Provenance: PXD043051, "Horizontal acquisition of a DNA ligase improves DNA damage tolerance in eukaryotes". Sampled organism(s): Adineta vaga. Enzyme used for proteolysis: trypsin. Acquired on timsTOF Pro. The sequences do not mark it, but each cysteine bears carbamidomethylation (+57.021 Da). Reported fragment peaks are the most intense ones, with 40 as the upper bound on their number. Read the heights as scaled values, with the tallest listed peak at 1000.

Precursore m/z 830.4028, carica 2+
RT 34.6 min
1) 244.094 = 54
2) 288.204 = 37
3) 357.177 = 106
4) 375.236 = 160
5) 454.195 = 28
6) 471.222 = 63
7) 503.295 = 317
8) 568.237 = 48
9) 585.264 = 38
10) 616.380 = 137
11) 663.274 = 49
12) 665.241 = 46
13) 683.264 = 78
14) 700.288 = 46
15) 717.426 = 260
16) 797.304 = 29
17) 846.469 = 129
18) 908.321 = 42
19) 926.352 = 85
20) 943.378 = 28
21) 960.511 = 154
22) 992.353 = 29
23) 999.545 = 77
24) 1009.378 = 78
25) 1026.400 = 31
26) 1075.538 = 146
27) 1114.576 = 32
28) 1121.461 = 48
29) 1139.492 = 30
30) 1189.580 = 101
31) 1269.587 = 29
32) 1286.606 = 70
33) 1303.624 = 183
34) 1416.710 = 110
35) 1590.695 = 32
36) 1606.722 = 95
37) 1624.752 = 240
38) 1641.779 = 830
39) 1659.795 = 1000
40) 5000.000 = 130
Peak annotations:
244.09	b2
288.20	y2
357.18	b3
375.24	y3
454.20	b4-NH3
471.22	b4
503.30	y4
568.24	b5-NH3
585.26	b5
616.38	y5
683.26	b6-NH3
700.29	b6
717.43	y6
797.30	b7-NH3
846.47	y7
926.35	b8-NH3
943.38	b8
960.51	y8
1075.54	y9
1139.49	b10-H2O
1189.58	y10
1286.61	y11-NH3
1303.62	y11
1416.71	y12
1659.80	p
Proposed peptide: QDINNDNETIQSIR
Match probability: 99%
PTMs: none | Formula: C66H110N22O28 | Calculated monoisotopic mass: 1658.7860 Da | Cleavages seen: 11 of 13 | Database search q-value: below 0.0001 | Measured neutral mass: 1658.791 Da